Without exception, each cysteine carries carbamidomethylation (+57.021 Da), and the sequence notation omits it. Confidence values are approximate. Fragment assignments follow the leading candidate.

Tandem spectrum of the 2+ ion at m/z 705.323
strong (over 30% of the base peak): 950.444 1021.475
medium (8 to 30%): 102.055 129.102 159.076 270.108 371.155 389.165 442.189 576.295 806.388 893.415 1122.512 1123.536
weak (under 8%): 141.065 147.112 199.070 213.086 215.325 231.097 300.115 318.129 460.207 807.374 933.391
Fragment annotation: y1 +K (147.112), y5 (576.295), y7 +TE (806.388), y8 +S (893.415), y9 +G (950.444), y10 +A (1021.475), y11 +T (1122.512), b2 +AS (159.076), b4 +ET (389.165), b5 +A (460.207), y1-H2O (129.102), b2-H2O (141.065), b3-H2O (270.108), b4-H2O (371.155), b5-H2O (442.189), ET-H2O internal (213.086), ET internal (231.097), SET-H2O internal (300.115), SET internal (318.129), imm. E (102.055)
ID: ASETAGSTESNVEK
Confidence in the match: firm, 99%
Modifications: none
Molecular formula: C55H92N16O27
Calculated mass: 1408.6318 Da
Cleavages seen: 8 of 13
Observed mass: 1408.631 Da
Stretches of unproven order: A1-S2, T8-E9, S10-E13

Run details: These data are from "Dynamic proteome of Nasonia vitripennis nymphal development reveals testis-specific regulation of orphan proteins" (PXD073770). Sample source (organism): Nasonia vitripennis. Digestion enzyme: trypsin. What were the spectra measured on? Q Exactive HF.